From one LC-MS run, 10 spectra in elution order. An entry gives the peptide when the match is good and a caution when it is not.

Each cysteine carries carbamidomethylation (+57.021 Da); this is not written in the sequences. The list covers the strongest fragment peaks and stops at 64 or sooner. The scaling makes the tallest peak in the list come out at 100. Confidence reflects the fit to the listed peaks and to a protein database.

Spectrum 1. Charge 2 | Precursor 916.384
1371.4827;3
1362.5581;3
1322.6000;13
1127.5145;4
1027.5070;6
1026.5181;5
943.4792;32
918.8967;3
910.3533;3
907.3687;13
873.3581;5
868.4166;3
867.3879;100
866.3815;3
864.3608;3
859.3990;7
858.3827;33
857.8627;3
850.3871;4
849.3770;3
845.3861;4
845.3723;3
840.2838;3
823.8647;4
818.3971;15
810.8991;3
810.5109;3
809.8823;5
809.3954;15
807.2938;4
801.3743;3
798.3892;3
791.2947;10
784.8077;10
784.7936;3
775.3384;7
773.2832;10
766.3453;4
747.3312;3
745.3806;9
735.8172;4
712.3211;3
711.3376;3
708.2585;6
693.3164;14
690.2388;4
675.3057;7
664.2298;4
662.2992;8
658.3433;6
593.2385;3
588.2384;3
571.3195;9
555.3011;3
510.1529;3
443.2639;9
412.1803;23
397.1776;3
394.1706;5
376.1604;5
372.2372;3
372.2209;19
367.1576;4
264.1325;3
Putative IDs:
- SPGS[Phospho]TPTT[Phospho]PTSSQAPQK (prob. 0.70)
- S[Phospho]PGSTPTT[Phospho]PTSSQAPQK (prob. 0.10)
- SPGST[Phospho]PTT[Phospho]PTSSQAPQK (prob. 0.10)
Positional isomers that this scan does not fully resolve.
Protein: Nuclear pore complex protein Nup214 (NUP214, P35658); Position in protein: 430-446
Fragment annotation under the best match:
372.2209,y3
412.1803,b5-H3PO4
443.2639,y4
510.1529,b5
571.3195,y5
658.3433,y6
690.2388,b7-H2O
708.2585,b7
712.3211,y13 2+
745.3806,y7
775.3384,y15-H3PO4 2+
791.2947,b8-H3PO4
823.8647,y16-H3PO4 2+
864.3608,y16-NH3 2+
867.3879,parent-H3PO4 2+
907.3687,parent-H2O 2+
943.4792,y9
1026.5181,y10-H3PO4
1322.6000,y12
1362.5581,b14-H3PO4
1371.4827,b13-H2O

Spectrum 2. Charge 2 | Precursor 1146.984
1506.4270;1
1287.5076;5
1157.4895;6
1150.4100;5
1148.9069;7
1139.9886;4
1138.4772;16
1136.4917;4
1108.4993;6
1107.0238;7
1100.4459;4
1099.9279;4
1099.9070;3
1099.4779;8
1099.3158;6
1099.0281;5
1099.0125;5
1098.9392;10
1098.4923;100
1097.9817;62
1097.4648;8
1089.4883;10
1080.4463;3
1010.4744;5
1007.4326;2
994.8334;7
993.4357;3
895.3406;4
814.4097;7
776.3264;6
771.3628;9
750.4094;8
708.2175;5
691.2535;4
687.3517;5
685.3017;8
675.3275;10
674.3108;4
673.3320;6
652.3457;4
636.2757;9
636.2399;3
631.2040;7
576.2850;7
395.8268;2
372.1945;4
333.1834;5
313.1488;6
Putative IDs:
- SQRPS[Phospho]LEEEPEEEPGEGGTR (prob. 0.50)
- S[Phospho]QRPSLEEEPEEEPGEGGTR (prob. 0.40)
Positional isomers that this scan does not fully resolve.
Protein: Protein phosphatase 1 regulatory subunit 3E (PPP1R3E, Q9H7J1); Position in protein: 29-48
Fragment annotation under the best match:
333.1834,y3
372.1945,b3
636.2399,b5
673.3320,y7
1007.4326,b8
1097.9817,parent-H3PO4 2+
1098.4923,parent-H3PO4 2+ isotope
1138.4772,parent-NH3 2+
1157.4895,y11

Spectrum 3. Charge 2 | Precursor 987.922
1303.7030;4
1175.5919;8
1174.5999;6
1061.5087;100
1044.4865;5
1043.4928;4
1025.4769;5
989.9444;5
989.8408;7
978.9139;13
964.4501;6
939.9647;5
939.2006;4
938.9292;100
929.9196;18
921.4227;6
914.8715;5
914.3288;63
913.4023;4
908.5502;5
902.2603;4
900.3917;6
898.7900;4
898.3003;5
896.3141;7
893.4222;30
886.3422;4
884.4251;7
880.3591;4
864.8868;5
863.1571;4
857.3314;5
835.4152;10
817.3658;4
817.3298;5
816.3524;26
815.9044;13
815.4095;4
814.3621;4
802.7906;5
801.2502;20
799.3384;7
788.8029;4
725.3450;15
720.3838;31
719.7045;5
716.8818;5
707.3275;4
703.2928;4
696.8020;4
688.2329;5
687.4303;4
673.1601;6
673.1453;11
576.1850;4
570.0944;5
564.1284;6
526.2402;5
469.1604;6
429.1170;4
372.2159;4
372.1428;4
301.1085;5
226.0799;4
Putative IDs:
- S[Phospho]CSEEKIPEDGSLNTTK (prob. 0.75)
- SCS[Phospho]EEKIPEDGSLNTTK (prob. 0.15)
Positional isomers that this scan does not fully resolve.
Protein: TGF-beta receptor type-2 (TGFBR2, P37173); Position in protein: 551-567
Fragment annotation under the best match:
673.1601,b5
720.3838,y7
801.2502,b6
815.4095,y15-H2O 2+
815.9044,y15-NH3 2+
816.3524,b7-H3PO4
835.4152,y8
886.3422,a7
896.3141,b7-H2O
913.4023,b8-H3PO4
914.3288,b7
914.8715,b16 2+
938.9292,parent-H3PO4 2+
964.4501,y9
978.9139,parent-H2O 2+
1043.4928,y10-H2O
1044.4865,y10-NH3
1061.5087,y10
1174.5999,y11

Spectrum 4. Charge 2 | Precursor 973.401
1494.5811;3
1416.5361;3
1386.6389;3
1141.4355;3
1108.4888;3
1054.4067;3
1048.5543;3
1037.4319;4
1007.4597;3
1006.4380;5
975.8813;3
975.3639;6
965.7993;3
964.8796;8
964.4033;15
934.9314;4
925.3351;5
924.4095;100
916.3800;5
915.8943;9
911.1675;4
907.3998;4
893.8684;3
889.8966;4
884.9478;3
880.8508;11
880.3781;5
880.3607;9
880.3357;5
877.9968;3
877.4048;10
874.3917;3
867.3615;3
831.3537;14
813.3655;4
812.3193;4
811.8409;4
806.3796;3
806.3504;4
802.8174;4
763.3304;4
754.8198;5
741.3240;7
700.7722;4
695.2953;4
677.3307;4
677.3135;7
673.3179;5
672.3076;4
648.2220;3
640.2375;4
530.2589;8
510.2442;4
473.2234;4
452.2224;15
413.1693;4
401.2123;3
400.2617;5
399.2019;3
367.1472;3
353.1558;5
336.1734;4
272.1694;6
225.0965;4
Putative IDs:
- VSHQGYS[Phospho]TEAEFEEPR (prob. 0.85)
- VSHQGYST[Phospho]EAEFEEPR (prob. 0.10)
Positional isomers that this scan does not fully resolve.
Molecular formula: C80H117N22O33P; Theoretical neutral mass: 1944.7891 Da; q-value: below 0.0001; Protein: Alpha-2-macroglobulin receptor-associated protein (LRPAP1, P30533); Position in protein: 241-256
Fragment annotation under the best match:
225.0965,int SH
272.1694,y2
353.1558,int SHQ
401.2123,y3
452.2224,b4
530.2589,y4
672.3076,b6
677.3307,y5
741.3240,b7-H3PO4
802.8174,y13-H2O 2+
806.3796,y6
831.3537,y14-H3PO4 2+
877.4048,y7
880.3607,y14 2+
924.4095,parent-H3PO4 2+
964.4033,parent-H2O 2+
964.8796,parent-NH3 2+
1006.4380,y8
1416.5361,b12
1494.5811,y12

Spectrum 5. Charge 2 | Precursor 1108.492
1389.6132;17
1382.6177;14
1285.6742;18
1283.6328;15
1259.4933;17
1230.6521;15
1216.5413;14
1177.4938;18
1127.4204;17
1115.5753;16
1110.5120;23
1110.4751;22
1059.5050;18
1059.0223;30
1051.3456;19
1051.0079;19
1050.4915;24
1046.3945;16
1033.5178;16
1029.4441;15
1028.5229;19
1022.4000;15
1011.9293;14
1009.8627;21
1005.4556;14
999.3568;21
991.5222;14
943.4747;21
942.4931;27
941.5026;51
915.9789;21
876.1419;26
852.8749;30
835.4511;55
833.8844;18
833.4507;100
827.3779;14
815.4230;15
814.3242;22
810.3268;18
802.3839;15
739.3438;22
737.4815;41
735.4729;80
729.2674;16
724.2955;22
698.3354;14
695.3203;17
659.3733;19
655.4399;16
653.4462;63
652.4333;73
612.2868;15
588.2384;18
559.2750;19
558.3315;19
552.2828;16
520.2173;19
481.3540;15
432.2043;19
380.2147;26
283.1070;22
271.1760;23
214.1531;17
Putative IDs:
- QISS[Phospho]SSTGCLSSPNATVQSPK (prob. 0.25)
- QISSS[Phospho]STGCLSSPNATVQSPK (prob. 0.20)
- QISSSS[Phospho]TGCLSSPNATVQSPK (prob. 0.20)
- QIS[Phospho]SSSTGCLSSPNATVQSPK (prob. 0.10)
Positional isomers that this scan does not fully resolve.
Fragment annotation under the best match:
214.1531,a2
558.3315,y5
659.3733,y6
941.5026,y9
1028.5229,y10
1059.5050,parent-H3PO4 2+
1115.5753,y11
1177.4938,b12-H3PO4

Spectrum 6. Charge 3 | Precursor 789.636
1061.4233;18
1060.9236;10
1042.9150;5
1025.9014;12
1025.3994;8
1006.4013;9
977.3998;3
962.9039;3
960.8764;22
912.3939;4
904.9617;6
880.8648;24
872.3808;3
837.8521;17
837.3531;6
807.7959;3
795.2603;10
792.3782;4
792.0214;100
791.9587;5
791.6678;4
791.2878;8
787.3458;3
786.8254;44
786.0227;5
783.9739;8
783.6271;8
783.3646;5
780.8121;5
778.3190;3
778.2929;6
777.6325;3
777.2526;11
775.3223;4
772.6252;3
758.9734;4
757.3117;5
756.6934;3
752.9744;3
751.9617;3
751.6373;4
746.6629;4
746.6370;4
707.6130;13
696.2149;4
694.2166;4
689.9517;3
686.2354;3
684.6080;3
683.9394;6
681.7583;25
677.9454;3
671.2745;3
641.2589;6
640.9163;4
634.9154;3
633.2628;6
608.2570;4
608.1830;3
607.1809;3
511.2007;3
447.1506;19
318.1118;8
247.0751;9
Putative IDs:
- DMAECSTPLPEDCSPTHS[Phospho]PR (prob. 0.55)
- DMAECSTPLPEDCS[Phospho]PTHSPR (prob. 0.25)
- DMAECSTPLPEDCSPT[Phospho]HSPR (prob. 0.05)
Positional isomers that this scan does not fully resolve.
Protein: A-kinase anchor protein 13 (AKAP13, Q12802); Position in protein: 2385-2404
Fragment annotation under the best match:
247.0751,b2
318.1118,b3
447.1506,b4
511.2007,y8 2+
607.1809,b5
681.7583,y11 2+
683.9394,y17 3+
694.2166,b6
707.6130,y18 3+
757.3117,y6-NH3
777.2526,b7-H2O
778.3190,y13-NH3 2+
783.6271,parent-H2O 3+
783.9739,parent-NH3 3+
786.8254,y13 2+
795.2603,b7
837.3531,y14 2+
880.8648,y15 2+
960.8764,y16 2+
1025.3994,y17 2+
1025.9014,y17 2+ isotope
1060.9236,y18 2+
1061.4233,y18 2+ isotope

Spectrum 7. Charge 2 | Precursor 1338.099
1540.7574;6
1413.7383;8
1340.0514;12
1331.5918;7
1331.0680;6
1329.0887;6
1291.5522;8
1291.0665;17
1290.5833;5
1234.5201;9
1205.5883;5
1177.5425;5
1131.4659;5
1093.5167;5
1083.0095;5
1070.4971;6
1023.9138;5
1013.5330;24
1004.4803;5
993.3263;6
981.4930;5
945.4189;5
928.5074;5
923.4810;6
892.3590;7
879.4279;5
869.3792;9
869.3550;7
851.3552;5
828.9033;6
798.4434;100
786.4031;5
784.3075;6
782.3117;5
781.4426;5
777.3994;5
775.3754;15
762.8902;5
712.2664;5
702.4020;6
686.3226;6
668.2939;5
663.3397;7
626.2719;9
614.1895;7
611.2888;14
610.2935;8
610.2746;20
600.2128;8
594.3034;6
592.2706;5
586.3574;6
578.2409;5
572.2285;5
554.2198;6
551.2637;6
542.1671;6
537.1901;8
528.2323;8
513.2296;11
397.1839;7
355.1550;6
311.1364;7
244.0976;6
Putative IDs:
- DQPDGSSLS[Phospho]PAQSPSQSQPPAASSLR (prob. 0.40)
- DQPDGSSLSPAQS[Phospho]PSQSQPPAASSLR (prob. 0.10)
- DQPDGSS[Phospho]LSPAQSPSQSQPPAASSLR (prob. 0.05)
Positional isomers that this scan does not fully resolve.
Fragment annotation under the best match:
663.3397,y13 2+
798.4434,y8
869.3550,b9-H3PO4
1013.5330,y10
1329.0887,parent-H2O 2+
1540.7574,y15

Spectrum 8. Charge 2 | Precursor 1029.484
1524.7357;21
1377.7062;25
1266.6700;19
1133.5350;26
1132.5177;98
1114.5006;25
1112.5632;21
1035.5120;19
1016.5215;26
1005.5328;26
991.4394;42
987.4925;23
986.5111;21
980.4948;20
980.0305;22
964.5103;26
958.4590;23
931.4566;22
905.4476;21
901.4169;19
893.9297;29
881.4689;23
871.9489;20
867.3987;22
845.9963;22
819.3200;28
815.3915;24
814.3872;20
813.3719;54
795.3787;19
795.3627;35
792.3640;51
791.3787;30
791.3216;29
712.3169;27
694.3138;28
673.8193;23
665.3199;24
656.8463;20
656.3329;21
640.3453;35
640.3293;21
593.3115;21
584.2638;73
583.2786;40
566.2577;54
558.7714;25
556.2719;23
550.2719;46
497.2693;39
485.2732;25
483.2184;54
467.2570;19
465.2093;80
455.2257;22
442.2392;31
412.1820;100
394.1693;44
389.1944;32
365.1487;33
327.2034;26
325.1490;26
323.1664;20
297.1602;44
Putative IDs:
- [Gln->pyro-Glu]-QAAASATQTIAAAQHAAST[Phospho]PK (prob. 0.45)
- [Gln->pyro-Glu]-QAAASATQTIAAAQHAAS[Phospho]TPK (prob. 0.40)
Positional isomers that this scan does not fully resolve.
Protein: Talin-1 (TLN1, Q9Y490); Position in protein: 923-943
Fragment annotation under the best match:
325.1490,b4
327.2034,y3-H3PO4
394.1693,b5-H2O
412.1820,b5
455.2257,a6
465.2093,b6-H2O
483.2184,b6
485.2732,y5-H3PO4
556.2719,a7
566.2577,b7-H2O
584.2638,b7
665.3199,y13-NH3 2+
673.8193,y13 2+
694.3138,b8-H2O
712.3169,b8
795.3627,b9-H2O
813.3719,b9
815.3915,y16-NH3 2+
867.3987,y17 2+
893.9297,y18-H2O 2+
980.4948,parent-H3PO4 2+
1114.5006,y11-H2O
1132.5177,y11

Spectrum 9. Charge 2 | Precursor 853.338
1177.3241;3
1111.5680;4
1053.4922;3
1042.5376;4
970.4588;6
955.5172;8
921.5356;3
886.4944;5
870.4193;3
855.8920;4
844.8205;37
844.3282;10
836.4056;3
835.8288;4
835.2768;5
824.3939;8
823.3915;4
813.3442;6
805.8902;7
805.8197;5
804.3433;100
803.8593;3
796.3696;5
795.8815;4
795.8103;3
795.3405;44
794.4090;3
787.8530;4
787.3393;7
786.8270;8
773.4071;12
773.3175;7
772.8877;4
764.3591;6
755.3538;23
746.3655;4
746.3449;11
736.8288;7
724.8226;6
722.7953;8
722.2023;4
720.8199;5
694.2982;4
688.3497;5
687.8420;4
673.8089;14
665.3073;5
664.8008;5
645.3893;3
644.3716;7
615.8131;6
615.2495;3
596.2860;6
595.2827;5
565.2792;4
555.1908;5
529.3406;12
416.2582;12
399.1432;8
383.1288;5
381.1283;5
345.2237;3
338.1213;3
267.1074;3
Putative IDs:
- CTHS[Phospho]SS[Phospho]IEDLALGR (prob. 0.80)
- CTHSS[Phospho]S[Phospho]IEDLALGR (prob. 0.20)
Positional isomers that this scan does not fully resolve.
Protein: Glycoprotein-N-acetylgalactosamine 3-beta-galactosyltransferase 1 (C1GALT1, Q9NS00); Position in protein: 232-245
Fragment annotation under the best match:
345.2237,y3
381.1283,b3-H2O
399.1432,b3
416.2582,y4
529.3406,y5
555.1908,b5-H3PO4
644.3716,y6
673.8089,y12-H3PO4 2+
722.2023,b6-H3PO4
722.7953,y12 2+
773.3175,y13 2+
773.4071,y7
804.3433,parent-H3PO4 2+
835.2768,b7-H3PO4
844.3282,parent-H2O 2+
844.8205,parent-NH3 2+
886.4944,y8
955.5172,y9-H3PO4
1042.5376,y10-H3PO4
1053.4922,y9
1177.3241,b9

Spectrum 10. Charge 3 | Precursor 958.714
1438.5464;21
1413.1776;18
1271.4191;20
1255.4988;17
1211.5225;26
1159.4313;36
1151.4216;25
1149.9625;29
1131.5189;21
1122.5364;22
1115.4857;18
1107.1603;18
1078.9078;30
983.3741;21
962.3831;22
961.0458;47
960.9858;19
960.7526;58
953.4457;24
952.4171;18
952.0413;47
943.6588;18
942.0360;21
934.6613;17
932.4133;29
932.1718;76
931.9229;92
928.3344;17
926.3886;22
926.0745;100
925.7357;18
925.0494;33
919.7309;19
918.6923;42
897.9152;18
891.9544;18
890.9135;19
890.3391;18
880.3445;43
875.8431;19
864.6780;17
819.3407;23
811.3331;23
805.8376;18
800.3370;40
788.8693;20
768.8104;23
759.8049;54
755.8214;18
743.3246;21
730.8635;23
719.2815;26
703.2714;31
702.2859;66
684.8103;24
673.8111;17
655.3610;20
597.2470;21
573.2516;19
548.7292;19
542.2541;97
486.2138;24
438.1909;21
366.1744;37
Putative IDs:
- DGAELGEAGGST[Phospho]PNTVTM[Oxidation]EMQCPPGNAS (prob. 0.25)
- DGAELGEAGGS[Phospho]TPNTVTMEM[Oxidation]QCPPGNAS (prob. 0.15)
- DGAELGEAGGS[Phospho]TPNTVTM[Oxidation]EMQCPPGNAS (prob. 0.10)
- DGAELGEAGGSTPNT[Phospho]VTM[Oxidation]EMQCPPGNAS (prob. 0.05)
Positional isomers that this scan does not fully resolve.
Fragment annotation under the best match:
486.2138,b5
542.2541,y6
702.2859,y7
743.3246,b8
800.3370,b9
926.3886,b11-H2O

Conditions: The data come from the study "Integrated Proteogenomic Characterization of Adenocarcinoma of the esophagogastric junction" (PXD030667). The sample originates from Homo sapiens. The protein sample was treated with trypsin for digestion. Note that the instrument was autoflex.